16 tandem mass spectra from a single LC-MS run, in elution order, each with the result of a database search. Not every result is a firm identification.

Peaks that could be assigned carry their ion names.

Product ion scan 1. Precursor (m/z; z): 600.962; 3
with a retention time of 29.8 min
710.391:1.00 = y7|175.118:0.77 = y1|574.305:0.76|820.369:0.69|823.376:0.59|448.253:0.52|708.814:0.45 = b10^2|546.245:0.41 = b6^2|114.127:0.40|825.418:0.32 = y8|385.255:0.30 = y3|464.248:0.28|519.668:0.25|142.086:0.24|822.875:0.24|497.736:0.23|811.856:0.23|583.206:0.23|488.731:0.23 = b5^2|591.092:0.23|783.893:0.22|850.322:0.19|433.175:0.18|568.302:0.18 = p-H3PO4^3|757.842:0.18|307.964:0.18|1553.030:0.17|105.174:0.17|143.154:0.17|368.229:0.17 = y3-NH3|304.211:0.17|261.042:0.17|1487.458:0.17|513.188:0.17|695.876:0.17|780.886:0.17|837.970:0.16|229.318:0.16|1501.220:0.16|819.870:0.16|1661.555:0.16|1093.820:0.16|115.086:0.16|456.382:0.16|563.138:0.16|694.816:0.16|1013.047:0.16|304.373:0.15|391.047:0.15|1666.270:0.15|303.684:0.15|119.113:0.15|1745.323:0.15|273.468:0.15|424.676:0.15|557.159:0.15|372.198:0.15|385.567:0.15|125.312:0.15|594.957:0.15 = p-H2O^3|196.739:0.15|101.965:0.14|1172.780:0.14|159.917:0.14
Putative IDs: {"(tmtpro)-SQGY(ph)RDGPGNPLR": "90%"}

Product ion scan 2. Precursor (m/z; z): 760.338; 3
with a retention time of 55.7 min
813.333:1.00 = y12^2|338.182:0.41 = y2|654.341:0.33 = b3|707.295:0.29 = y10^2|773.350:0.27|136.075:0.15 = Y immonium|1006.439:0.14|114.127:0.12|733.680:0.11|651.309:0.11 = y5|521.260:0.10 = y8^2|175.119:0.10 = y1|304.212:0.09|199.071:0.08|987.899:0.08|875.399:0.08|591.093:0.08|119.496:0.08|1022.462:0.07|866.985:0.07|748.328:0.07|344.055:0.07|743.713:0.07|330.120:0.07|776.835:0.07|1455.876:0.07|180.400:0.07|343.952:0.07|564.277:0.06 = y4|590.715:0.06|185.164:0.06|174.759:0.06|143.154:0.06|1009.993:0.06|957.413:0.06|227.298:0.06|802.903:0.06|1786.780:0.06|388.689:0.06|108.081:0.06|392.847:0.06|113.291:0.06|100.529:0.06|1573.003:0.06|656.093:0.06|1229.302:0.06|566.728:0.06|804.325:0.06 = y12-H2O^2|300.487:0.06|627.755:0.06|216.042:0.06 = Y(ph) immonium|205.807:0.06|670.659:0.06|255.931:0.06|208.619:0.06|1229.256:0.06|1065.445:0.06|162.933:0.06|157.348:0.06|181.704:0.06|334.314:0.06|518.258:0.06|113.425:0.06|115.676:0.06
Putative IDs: {"(tmtpro)-AYDPDY(ph)ERAYSPEYR": "85%", "(tmtpro)-AYDPDYERAY(ph)SPEYR": "15%"}

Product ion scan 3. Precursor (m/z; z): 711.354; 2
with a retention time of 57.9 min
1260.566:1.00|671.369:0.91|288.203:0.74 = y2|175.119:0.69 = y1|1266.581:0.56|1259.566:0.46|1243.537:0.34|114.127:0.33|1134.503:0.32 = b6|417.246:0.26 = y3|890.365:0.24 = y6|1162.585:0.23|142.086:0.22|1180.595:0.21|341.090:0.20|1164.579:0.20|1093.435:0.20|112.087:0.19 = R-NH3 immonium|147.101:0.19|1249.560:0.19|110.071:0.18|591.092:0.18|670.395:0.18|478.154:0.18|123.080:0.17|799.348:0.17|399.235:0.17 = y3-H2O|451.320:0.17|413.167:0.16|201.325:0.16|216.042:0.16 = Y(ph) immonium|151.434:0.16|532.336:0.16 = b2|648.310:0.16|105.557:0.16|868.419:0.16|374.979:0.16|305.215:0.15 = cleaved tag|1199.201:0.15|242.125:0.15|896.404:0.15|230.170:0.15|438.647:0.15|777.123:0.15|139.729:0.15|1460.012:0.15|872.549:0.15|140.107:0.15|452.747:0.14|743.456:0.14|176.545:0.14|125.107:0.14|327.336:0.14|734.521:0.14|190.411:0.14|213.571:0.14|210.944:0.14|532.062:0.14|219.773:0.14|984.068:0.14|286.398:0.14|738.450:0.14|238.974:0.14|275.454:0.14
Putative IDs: {"(tmtpro)-NITY(ph)EELR": "95%"}

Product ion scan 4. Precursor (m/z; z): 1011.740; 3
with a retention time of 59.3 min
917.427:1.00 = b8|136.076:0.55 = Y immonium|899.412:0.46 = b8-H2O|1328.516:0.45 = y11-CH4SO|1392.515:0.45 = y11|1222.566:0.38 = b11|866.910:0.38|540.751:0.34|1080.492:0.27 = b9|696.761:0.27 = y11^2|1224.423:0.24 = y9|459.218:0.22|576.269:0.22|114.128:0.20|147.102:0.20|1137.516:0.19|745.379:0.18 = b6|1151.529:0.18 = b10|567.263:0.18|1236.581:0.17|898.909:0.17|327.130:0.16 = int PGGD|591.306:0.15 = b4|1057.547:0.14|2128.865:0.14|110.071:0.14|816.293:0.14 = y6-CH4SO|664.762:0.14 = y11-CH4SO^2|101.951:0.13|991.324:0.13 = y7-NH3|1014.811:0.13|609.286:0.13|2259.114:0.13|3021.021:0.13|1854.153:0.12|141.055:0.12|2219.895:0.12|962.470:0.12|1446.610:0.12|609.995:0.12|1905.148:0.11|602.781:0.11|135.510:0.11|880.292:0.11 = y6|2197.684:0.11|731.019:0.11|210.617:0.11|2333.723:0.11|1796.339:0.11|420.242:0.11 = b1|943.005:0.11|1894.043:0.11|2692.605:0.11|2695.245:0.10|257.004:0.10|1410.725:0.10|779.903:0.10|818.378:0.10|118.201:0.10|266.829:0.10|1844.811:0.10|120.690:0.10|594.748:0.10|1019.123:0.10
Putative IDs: {"(tmtpro)-DGGGPGGDYAAMGAC(cam)PASEQGY(ph)EEM(ox)R": "90%"}

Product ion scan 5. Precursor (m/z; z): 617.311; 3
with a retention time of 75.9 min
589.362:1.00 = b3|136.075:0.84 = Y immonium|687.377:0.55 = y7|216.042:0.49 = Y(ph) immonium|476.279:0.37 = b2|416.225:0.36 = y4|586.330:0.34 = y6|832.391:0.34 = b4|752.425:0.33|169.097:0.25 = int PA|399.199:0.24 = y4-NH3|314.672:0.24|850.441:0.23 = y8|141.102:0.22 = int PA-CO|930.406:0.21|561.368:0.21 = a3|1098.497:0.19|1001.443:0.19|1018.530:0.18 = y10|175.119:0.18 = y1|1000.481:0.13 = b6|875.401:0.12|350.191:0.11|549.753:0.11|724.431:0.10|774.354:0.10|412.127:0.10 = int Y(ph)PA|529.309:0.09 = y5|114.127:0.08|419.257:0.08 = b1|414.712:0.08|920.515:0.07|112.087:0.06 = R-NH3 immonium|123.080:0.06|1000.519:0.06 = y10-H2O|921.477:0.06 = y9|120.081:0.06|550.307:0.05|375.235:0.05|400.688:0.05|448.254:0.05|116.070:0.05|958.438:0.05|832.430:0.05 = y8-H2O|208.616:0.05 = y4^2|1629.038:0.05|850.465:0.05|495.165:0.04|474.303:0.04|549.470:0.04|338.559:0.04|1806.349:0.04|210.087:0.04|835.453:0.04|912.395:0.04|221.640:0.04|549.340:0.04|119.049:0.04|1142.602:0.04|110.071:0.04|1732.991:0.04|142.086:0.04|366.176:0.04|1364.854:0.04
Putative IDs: {"(tmtpro)-NGLY(ph)PAYTGLPGSR": "65%", "(tmtpro)-NGLYPAY(ph)TGLPGSR": "30%"}

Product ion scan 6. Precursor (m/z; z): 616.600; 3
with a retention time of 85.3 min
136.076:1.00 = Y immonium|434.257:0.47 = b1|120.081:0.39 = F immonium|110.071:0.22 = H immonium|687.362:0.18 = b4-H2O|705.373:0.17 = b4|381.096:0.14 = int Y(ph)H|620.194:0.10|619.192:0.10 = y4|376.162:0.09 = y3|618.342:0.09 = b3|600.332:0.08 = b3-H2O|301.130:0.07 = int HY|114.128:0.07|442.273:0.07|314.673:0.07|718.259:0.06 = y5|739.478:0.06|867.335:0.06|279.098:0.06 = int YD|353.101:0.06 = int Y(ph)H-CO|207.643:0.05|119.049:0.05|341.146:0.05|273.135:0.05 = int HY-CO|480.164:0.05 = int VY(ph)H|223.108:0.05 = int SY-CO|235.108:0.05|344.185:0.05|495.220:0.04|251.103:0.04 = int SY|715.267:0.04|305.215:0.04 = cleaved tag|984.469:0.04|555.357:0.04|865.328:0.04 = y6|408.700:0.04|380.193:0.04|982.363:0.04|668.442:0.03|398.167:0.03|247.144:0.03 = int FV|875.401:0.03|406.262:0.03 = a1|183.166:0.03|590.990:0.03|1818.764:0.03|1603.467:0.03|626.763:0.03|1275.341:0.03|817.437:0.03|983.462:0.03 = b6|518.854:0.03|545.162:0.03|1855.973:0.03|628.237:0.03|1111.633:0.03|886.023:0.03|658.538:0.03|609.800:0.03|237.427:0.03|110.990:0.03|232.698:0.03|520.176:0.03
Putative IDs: {"(tmtpro)-EPSSYDFVY(ph)HYG": "95%"}

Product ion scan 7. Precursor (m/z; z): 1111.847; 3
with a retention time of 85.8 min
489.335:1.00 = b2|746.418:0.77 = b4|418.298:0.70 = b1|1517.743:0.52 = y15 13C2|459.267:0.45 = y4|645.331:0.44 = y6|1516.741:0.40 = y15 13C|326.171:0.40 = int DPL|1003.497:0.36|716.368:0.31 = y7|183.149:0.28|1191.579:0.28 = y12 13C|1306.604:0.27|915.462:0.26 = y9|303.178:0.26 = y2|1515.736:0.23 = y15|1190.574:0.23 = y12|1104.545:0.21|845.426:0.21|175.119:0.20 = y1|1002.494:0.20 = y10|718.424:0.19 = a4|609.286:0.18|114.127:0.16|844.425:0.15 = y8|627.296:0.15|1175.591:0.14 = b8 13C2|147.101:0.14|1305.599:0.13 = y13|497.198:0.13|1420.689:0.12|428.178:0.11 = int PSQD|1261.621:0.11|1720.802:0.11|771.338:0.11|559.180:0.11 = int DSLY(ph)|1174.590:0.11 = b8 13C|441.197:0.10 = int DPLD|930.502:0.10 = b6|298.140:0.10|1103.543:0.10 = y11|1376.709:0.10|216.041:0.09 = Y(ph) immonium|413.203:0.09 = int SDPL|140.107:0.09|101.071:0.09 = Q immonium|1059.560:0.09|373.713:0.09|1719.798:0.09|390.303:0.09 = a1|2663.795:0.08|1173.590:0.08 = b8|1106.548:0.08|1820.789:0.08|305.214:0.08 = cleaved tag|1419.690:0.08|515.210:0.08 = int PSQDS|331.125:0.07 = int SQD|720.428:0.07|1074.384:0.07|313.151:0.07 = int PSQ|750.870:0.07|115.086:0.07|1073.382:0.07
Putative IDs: {"(tmtpro)-IAPC(cam)PSQDSLY(ph)SDPLDSTSAQAGEGVQR": "55%", "(tmtpro)-IAPC(cam)PSQDS(ph)LYSDPLDSTSAQAGEGVQR": "35%", "(tmtpro)-IAPC(cam)PSQDSLYS(ph)DPLDSTSAQAGEGVQR": "10%"}

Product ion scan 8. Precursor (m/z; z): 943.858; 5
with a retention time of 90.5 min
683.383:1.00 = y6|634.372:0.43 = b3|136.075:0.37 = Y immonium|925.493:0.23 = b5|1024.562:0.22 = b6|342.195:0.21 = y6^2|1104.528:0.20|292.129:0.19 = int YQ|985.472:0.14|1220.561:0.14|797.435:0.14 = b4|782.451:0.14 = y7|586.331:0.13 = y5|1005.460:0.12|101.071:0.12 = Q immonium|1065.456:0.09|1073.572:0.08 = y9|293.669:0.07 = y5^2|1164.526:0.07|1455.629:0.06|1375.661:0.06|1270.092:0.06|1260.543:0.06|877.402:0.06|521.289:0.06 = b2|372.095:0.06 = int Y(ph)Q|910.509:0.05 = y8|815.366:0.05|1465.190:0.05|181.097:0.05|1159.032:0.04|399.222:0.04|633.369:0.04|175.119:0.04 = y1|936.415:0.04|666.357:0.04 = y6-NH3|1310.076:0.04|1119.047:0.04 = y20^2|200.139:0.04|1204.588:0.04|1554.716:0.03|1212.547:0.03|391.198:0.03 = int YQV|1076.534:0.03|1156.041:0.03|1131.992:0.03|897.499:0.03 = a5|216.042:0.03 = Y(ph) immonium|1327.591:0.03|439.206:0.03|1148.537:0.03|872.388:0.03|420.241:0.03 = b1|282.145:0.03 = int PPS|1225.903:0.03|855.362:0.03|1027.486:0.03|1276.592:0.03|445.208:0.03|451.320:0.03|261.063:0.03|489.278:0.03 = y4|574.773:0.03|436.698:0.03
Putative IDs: {"(tmtpro)-DTIYQVPPSY(ph)QNQGIYQVPTGHGTQEQEVYQVPPSVQR": "25%", "(tmtpro)-DTIYQVPPSYQNQGIY(ph)QVPTGHGTQEQEVYQVPPSVQR": "25%", "(tmtpro)-DTIYQVPPSYQNQGIYQVPTGHGT(ph)QEQEVYQVPPSVQR": "10%", "(tmtpro)-DTIYQVPPSYQNQGIYQVPT(ph)GHGTQEQEVYQVPPSVQR": "10%"}

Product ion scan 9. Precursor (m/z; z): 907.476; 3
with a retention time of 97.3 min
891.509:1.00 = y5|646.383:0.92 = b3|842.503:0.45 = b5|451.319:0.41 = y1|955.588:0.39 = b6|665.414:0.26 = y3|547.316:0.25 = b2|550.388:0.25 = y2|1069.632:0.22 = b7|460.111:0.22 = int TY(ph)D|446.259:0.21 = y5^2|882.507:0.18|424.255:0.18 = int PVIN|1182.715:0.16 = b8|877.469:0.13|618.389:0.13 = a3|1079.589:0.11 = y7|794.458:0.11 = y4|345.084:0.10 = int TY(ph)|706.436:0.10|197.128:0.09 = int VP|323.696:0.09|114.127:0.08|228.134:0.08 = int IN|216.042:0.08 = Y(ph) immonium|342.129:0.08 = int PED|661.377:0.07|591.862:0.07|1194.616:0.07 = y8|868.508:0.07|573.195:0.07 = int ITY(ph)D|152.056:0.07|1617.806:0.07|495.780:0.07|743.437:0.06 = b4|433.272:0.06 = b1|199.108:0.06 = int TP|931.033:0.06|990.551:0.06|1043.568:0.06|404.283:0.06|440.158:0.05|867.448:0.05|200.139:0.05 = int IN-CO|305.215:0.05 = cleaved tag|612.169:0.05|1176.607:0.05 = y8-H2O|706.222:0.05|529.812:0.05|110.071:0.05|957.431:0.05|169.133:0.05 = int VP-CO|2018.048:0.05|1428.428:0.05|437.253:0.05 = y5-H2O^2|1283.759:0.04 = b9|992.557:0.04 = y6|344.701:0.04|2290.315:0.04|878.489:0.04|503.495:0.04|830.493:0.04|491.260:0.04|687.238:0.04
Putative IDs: {"(tmtpro)-QNVPVINITY(ph)DSTPEDVK(tmtpro)": "98%"}

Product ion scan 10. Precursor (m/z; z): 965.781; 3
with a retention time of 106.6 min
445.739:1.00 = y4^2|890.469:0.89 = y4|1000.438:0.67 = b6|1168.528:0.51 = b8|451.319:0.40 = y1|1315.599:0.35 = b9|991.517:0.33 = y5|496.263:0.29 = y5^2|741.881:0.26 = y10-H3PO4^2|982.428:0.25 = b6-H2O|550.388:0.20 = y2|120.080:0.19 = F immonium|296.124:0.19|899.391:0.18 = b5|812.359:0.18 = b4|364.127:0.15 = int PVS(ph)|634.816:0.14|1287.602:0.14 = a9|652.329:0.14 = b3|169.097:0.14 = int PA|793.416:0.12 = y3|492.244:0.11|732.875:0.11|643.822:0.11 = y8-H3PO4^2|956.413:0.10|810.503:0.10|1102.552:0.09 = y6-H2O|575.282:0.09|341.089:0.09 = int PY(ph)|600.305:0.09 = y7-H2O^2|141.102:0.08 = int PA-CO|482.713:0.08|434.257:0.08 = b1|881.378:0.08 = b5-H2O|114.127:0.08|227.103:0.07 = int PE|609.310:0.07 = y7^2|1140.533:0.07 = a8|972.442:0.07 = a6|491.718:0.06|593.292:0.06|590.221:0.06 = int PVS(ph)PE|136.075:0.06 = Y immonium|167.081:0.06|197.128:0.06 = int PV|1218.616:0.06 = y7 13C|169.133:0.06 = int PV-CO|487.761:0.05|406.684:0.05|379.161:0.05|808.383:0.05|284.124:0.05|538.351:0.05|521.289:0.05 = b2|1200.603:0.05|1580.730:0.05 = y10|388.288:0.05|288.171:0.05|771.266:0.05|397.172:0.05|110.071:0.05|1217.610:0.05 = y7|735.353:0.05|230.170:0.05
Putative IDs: {"(tmtpro)-ESMC(cam)STPAFPVS(ph)PETPY(ph)VK(tmtpro)": "99%"}

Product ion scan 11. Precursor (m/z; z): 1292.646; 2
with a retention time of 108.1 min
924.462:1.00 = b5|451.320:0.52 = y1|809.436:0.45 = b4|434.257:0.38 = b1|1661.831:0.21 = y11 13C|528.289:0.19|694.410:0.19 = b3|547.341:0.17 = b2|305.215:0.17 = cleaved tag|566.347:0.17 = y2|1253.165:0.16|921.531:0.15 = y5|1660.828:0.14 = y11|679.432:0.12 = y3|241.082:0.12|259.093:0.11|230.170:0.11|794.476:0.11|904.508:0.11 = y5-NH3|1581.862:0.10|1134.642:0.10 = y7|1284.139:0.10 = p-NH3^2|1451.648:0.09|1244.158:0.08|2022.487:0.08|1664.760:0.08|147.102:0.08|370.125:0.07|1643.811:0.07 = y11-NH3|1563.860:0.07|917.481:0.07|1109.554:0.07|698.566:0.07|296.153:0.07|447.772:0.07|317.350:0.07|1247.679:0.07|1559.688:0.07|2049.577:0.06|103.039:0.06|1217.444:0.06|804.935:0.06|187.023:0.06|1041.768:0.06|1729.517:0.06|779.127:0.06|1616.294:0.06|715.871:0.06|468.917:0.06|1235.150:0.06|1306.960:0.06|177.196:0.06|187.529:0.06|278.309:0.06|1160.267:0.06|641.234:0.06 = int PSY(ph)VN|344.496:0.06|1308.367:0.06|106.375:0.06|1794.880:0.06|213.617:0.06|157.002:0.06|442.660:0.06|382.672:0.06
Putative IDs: {"(tmtpro)-ELFDDPSY(ph)VNVQNLDK(tmtpro)": "95%"}

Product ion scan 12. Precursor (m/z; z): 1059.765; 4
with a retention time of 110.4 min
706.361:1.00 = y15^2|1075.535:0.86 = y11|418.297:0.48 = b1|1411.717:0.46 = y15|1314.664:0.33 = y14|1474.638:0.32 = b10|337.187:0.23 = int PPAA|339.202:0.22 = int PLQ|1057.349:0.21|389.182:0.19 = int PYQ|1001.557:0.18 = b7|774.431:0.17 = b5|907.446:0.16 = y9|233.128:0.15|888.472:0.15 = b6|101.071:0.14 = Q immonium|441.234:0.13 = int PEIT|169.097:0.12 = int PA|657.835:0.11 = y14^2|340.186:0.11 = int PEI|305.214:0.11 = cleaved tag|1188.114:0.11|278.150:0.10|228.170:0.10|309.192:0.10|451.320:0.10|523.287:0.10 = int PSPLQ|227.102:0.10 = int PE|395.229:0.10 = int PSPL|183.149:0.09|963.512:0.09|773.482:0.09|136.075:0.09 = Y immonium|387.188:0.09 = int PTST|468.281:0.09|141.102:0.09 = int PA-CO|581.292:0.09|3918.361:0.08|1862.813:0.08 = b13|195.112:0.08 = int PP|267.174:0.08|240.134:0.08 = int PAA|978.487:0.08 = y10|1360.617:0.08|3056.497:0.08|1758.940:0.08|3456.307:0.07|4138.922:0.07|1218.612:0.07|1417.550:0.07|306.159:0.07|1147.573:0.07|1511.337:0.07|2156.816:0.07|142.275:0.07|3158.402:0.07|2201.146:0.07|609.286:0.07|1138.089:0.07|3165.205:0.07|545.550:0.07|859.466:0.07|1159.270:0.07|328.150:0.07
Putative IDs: {"(tmtpro)-LPGSDNLY(ph)DDPYQPEITPSPLQPPAAPAPTSTTSSAR": "90%"}

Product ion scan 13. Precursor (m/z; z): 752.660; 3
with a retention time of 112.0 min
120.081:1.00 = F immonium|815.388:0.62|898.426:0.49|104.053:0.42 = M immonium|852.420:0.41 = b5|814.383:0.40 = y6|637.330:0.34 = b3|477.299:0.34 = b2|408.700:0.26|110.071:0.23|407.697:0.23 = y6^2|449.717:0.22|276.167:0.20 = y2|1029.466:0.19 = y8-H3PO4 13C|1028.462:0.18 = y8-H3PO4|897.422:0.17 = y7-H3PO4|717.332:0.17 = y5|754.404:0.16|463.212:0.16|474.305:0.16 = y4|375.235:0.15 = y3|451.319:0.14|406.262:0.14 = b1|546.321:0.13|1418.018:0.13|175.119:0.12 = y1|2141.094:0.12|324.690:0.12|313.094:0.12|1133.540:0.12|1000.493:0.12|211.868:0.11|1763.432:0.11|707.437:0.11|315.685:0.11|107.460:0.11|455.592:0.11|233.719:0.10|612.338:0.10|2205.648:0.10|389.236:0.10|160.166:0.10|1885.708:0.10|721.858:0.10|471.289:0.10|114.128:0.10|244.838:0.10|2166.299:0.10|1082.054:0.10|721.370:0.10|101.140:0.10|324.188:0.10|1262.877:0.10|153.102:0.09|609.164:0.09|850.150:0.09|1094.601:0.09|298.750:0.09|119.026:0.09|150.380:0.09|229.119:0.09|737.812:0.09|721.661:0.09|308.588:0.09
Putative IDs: {"(tmtpro)-TAC(cam)TNFMMT(ph)PY(ph)VVTR": "99%"}

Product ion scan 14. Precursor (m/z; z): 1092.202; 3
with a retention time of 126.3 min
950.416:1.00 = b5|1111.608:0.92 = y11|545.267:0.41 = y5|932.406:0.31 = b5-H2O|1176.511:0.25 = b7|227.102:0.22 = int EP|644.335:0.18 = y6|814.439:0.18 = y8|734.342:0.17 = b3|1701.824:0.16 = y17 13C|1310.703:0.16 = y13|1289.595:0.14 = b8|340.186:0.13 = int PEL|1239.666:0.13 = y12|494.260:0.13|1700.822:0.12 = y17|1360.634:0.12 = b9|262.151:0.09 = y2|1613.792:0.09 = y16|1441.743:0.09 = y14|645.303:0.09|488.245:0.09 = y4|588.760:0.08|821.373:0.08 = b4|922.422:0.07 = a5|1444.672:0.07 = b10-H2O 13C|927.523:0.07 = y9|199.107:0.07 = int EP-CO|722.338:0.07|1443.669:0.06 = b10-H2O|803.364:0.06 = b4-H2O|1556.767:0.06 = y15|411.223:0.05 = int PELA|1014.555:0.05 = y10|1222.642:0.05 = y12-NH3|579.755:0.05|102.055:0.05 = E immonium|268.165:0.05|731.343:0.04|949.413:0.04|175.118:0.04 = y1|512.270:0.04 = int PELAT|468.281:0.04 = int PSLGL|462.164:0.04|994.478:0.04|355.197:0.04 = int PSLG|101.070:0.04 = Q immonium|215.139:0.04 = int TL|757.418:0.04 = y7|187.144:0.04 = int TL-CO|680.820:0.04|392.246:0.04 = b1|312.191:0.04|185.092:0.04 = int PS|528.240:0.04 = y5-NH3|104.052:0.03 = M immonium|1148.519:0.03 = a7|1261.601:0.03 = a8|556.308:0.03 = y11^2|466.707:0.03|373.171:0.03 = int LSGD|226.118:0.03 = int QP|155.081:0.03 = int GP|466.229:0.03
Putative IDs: {"(tmtpro)-SY(ph)VSEPELATLSGDMAQPSLGLVGPESR": "99%"}

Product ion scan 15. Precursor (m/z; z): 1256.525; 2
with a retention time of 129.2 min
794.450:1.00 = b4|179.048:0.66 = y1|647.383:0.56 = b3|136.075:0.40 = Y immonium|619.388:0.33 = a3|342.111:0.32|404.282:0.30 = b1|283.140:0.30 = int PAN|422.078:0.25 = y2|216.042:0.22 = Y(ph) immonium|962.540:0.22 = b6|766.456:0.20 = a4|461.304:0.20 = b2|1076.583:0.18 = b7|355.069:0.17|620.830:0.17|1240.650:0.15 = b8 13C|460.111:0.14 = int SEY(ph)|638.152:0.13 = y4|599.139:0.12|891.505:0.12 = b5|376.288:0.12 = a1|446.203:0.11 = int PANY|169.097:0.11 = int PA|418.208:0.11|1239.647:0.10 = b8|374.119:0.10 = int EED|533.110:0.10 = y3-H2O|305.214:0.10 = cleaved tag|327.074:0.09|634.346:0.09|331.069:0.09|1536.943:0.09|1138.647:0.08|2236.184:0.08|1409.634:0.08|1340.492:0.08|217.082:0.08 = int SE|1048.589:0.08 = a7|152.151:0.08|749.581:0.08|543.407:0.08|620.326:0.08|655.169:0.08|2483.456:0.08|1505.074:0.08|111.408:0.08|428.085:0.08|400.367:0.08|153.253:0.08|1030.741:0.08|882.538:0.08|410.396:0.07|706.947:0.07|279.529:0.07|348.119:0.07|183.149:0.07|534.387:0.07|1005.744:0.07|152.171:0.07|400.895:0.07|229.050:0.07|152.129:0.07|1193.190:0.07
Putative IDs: {"(tmtpro)-VGWFPANYVEEDYSEY(ph)C(cam)": "98%"}

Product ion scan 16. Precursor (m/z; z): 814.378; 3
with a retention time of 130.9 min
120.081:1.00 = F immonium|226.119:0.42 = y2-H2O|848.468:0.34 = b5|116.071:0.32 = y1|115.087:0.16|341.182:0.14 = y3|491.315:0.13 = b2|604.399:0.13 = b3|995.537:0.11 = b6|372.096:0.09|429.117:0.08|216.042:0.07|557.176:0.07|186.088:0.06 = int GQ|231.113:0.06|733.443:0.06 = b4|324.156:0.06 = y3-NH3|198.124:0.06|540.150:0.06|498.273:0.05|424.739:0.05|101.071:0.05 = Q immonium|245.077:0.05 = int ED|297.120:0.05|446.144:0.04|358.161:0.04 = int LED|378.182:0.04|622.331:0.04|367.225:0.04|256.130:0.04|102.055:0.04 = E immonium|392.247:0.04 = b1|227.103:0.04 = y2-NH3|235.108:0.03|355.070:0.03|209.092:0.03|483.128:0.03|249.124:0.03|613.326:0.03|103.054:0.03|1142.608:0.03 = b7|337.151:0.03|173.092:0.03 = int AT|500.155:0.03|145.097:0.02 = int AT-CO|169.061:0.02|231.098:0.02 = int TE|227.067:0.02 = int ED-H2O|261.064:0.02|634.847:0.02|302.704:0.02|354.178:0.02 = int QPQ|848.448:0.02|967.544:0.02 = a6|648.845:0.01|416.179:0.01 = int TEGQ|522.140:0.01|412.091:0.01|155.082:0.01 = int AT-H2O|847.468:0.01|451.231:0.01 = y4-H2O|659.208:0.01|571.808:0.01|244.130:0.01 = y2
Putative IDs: {"(tmtpro)-SVLEDFFT(ph)ATEGQYQPQP": "45%", "(tmtpro)-SVLEDFFTATEGQY(ph)QPQP": "40%", "(tmtpro)-SVLEDFFTAT(ph)EGQYQPQP": "10%"}

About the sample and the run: The sample was sourced from Homo sapiens. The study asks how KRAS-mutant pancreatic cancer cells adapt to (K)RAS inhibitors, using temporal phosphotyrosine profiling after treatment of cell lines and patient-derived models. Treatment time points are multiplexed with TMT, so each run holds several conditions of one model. Sample details: strain: SU.86.86; material: pancreatic cancer cells. The enzyme used for digestion was trypsin. Setup: Orbitrap Exploris 480, HCD.